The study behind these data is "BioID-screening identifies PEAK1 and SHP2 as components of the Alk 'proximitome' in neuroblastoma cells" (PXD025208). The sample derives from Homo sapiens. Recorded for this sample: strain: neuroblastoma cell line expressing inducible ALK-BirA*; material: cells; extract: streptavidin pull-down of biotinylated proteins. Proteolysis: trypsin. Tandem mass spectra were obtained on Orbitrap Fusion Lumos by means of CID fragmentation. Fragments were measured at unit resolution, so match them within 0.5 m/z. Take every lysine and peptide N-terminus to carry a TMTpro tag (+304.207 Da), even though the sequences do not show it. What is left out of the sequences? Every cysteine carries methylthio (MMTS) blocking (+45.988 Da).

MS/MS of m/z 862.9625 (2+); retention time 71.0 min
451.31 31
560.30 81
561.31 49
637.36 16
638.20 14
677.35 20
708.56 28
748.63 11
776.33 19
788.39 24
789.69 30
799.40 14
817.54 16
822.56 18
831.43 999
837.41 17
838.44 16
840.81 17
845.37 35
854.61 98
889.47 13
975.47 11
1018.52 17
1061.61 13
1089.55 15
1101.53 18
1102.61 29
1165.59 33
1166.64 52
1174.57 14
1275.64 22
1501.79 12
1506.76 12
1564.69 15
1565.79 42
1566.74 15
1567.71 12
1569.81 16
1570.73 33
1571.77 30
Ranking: {"GM[Oxidation]ELSVLDSLNAR": "90%"}
Mass error: +0.3 ppm | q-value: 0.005 | Protein: AP-3 complex subunit delta-1 (AP3D1, O14617) | Organism: Homo sapiens | Precursor neutral mass: 1723.910 Da
Fragment matches:
451.31 31 "unknown"
560.30 81 "y(5)"
561.31 49 "unknown"
637.36 16 "unknown"
638.20 14 "unknown"
677.35 20 "unknown"
708.56 28 "unknown"
748.63 11 "unknown"
776.33 19 "unknown"
788.39 24 "y(7)"
789.69 30 "unknown"
799.40 14 "unknown"
817.54 16 "unknown"
822.56 18 "unknown"
831.43 999 "unknown"
837.41 17 "unknown"
838.44 16 "unknown"
840.81 17 "unknown"
845.37 35 "unknown"
854.61 98 "unknown"
889.47 13 "unknown"
975.47 11 "unknown"
1018.52 17 "unknown"
1061.61 13 "unknown"
1089.55 15 "unknown"
1101.53 18 "unknown"
1102.61 29 "unknown"
1165.59 33 "b(8)"
1166.64 52 "unknown"
1174.57 14 "unknown"
1275.64 22 "unknown"
1501.79 12 "unknown"
1506.76 12 "unknown"
1564.69 15 "unknown"
1565.79 42 "unknown"
1566.74 15 "unknown"
1567.71 12 "unknown"
1569.81 16 "unknown"
1570.73 33 "unknown"
1571.77 30 "unknown"